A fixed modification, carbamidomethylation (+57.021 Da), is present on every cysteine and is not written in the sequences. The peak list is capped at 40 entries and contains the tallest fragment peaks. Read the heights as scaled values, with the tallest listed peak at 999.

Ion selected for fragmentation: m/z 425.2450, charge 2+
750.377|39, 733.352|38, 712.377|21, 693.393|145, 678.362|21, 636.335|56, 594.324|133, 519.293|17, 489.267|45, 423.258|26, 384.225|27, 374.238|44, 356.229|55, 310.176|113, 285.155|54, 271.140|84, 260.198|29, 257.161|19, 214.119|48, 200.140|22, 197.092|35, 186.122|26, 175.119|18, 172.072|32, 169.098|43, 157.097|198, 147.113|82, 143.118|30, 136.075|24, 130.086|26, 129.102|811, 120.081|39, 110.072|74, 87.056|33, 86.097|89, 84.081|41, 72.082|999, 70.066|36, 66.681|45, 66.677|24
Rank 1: GVVGNIYK [99%]
PTMs: none
Chemical formula: C39H64N10O11
Theoretical neutral mass: 848.4756 Da
Precursor error: -0.2 ppm
Matched intensity: 78%
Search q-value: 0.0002
Organism: Myxococcus xanthus
Matched peaks:
- 72.082: imm. V
- 129.102: a2+
- 157.097: b2+
- 693.393: y6+
- 594.324: y5+
- 310.176: y2+
- 86.097: imm. L/I
- 271.140: int. VGN
- 147.113: y1+
- 285.155: int. GNI
- 84.081: imm. K-NH3
- 87.056: imm. N
- 172.072: int. GN
- 384.225: int. VGNI
- 130.086: y1-NH3+
- 423.258: y3+
- 136.075: imm. Y
- 519.293: y4-H2O+

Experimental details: The sample is from Myxococcus xanthus DK 1622. Recorded for this sample: strain: DK1622 derivative. The digest was prepared with trypsin. Instrument | Q Exactive.